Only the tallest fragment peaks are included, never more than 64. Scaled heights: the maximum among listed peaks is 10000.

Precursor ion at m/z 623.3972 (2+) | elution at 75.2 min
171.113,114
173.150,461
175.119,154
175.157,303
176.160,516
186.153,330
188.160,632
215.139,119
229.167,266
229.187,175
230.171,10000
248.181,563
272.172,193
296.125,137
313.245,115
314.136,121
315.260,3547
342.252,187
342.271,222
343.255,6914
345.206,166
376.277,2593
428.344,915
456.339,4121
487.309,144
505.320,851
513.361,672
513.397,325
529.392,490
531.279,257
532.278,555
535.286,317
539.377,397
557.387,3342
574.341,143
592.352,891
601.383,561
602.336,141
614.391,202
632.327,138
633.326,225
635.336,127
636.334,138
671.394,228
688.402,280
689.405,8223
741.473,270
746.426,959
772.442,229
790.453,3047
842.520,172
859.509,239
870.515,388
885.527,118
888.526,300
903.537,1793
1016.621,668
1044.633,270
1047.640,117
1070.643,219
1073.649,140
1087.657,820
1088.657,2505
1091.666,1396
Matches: not identified

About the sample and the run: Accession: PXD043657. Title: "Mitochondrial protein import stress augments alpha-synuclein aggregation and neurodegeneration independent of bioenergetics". Species of origin: Mus musculus. Conditions of this sample: material: spinal cord, Triton X-100 insoluble fraction; extract: 0.5% Triton X-100 insoluble fraction. Enzyme: trypsin. Source instrument: Orbitrap Fusion Lumos.